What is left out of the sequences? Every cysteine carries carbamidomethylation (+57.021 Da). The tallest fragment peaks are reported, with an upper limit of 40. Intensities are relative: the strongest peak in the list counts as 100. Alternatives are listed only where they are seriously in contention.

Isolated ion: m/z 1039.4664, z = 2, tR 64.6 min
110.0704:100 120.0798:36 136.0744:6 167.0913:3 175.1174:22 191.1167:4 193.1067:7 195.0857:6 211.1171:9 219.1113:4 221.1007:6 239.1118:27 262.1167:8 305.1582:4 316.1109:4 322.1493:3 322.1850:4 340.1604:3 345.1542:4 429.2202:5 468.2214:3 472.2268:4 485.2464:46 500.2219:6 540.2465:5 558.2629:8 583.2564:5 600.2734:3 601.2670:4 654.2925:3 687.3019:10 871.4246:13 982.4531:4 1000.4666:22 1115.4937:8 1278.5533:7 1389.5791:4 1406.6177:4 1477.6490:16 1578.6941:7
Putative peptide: (carb)-AFTHTAQYDEAISDYFR, 99%
Chemical formula: C93H128N24O31 | Calculated monoisotopic mass: 2076.9177 Da | Backbone bonds with an ion: 12 of 16 | Neutral mass: 2076.918 Da | Order not shown by the fragments: A1-F2, T3-H4, Q7-Y8, A11-I12
Peak labels: 110.0704: immonium H; 485.2464: y3; 120.0798: immonium F; 239.1118: TH internal; 1000.4666: y8; 175.1174: y1; 1477.6490: y12; 871.4246: y7; 687.3019: y5; 211.1171: TH-CO internal; 262.1167: b2; 1115.4937: y9; 1578.6941: y13; 500.2219: b4; 136.0744: immonium Y; 221.1007: TH-H2O internal; 583.2564: b5-H2O; 472.2268: a4; 601.2670: b5; 1406.6177: y11; 305.1582: y2-NH3; 322.1850: y2; 1389.5791: y11-NH3; 345.1542: b3-H2O; 316.1109: DEA internal; 322.1493: THT-H2O internal; 654.2925: b6-H2O; 600.2734: y4; 468.2214: y3-NH3; 340.1604: THT internal

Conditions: The sample under study is from Homo sapiens. The sample: clinical group: histologically normal; time: adult; material: CD4+ T cells; extract: basic reversed-phase peptide fractionation; method: basic reversed-phase fractionation, LTQ Orbitrap Velos; fraction: 10. Digestion of the proteins employed trypsin. Which fragmentation method? HCD.